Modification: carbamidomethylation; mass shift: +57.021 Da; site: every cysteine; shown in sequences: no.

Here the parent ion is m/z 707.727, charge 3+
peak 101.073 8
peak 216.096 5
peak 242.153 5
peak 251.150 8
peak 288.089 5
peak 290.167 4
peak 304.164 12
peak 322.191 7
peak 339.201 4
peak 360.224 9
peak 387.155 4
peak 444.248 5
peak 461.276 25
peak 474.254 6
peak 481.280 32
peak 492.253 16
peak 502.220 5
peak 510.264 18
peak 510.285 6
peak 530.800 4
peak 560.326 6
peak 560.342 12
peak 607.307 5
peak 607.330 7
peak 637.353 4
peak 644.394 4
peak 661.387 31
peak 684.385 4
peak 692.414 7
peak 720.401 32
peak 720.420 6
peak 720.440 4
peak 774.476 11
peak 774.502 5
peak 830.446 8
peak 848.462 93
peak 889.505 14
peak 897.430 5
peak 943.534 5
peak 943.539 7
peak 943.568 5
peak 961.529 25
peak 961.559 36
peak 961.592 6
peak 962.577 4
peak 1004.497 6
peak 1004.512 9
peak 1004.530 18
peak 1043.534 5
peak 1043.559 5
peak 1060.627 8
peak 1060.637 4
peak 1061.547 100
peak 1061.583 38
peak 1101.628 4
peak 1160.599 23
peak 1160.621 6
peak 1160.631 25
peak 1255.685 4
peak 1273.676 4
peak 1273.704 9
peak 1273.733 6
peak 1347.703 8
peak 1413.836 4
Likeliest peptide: LHASTPIQLVGDDLTVTNVK (prob. 99%)
Modified residues: none
Theoretical neutral mass: 2120.1477 Da
Matched intensity: 69%
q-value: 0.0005
From protein: Enolase (A0A0K0EI07)
Location: 308-327
Labelled peaks: y_3 +NVK (360.224); y_4 +T (461.276); y_5 +V (560.342); y_6 +T (661.387); y_7 +L (774.476); y_8 +D (889.505); y_9 +D (1004.530); y_10 +G (1061.547); y_11 +V (1160.621); y_12 +L (1273.704); y_12(2+) (637.353); b_2 +LH (251.150); b_3 +A (322.191); b_5 +ST (510.264); b_6 +P (607.330); b_6(2+) (304.164); b_7 +I (720.401); b_8 +Q (848.462); b_9 +L (961.559); b_9(2+) (481.280); b_10 +V (1060.627); b_13 +GDD (1347.703); y_4-NH3 (444.248); y_10-H2O (1043.534); y_12-H2O (1255.685); b_5-H2O (492.253); b_8-H2O (830.446); b_9-H2O (943.534); a_7 (692.414); internal-TN (216.096); internal-IQ (242.153); internal-VGDD (387.155)

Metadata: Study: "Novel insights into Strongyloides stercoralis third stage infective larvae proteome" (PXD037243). Sample: Strongyloides stercoralis. Experimental condition: material: infective third-stage larvae (iL3); time: 3 days agar plate culture; extract: RapiGest SF in TEAB lysate, tryptic digest. Proteins were subjected to digestion with trypsin. Acquisition was done on TripleTOF 5600.